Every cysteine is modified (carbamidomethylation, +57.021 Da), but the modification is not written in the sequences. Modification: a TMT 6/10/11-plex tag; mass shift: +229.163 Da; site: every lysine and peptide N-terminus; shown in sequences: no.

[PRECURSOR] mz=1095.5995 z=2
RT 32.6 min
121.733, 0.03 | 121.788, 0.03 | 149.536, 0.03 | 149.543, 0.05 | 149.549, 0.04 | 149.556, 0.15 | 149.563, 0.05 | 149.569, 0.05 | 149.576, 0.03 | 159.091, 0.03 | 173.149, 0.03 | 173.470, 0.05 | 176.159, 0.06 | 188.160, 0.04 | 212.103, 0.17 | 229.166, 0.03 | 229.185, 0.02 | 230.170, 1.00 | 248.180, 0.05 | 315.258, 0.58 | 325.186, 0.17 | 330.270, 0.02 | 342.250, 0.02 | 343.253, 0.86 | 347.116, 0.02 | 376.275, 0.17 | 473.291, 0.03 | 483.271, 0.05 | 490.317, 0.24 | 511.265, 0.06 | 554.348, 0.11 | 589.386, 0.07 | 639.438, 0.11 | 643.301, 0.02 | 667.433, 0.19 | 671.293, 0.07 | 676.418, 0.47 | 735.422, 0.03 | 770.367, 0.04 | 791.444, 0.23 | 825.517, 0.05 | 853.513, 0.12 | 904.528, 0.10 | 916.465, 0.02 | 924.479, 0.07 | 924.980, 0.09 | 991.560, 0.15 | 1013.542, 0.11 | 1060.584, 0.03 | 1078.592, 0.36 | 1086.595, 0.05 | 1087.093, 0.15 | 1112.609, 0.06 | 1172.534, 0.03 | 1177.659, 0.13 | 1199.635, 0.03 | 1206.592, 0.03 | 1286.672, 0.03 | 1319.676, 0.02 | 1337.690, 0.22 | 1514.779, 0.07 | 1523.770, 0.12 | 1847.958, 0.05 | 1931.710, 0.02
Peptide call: IPNLWCVSSIDSVNK
Reliability: 0.99
Other candidates: none in contention
Bond coverage: 13 of 14
Protein match: Pyridoxal phosphate homeostasis protein (CTHT_0007390, G0RYP2)
Species: Chaetomium thermophilum
Precursor neutral mass: 2189.184 Da
Order taken from the database: P2-N3
Fragment ions: {"159.091": "Imm-W", "212.103": "internal PN", "230.170": "intact tag", "315.258": "a1", "325.186": "internal PNL", "343.253": "b1", "347.116": "internal WC", "376.275": "y1", "473.291": "y2-NH3", "490.317": "y2", "511.265": "internal PNLW", "554.348": "b3", "589.386": "y3", "639.438": "a4", "667.433": "b4", "671.293": "internal PNLWC", "676.418": "y4", "770.367": "internal PNLWCV", "791.444": "y5", "825.517": "a5", "853.513": "b5", "904.528": "y6", "924.479": "y14^2", "924.980": "y14^2 isotope", "991.560": "y7", "1013.542": "b6", "1060.584": "y8-H2O", "1078.592": "y8", "1086.595": "p-H2O^2", "1087.093": "p-NH3^2", "1112.609": "b7", "1177.659": "y9", "1199.635": "b8", "1286.672": "b9", "1319.676": "y10-H2O", "1337.690": "y10", "1514.779": "b11", "1523.770": "y11", "1847.958": "y14"}

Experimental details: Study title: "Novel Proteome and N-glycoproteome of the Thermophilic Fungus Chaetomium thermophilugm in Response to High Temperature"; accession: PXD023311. This one is from Thermochaetoides thermophila. Sample details: strain: CGMCC 3.17990; material: mycelium; medium: CCM medium; time: 3 days growth; temperature: 30, 50 and 55 °C mixed in one TMT set; fraction: 4. enzyme=trypsin. The peptide ions were fragmented by HCD; the mass spectrometer was Q Exactive Plus.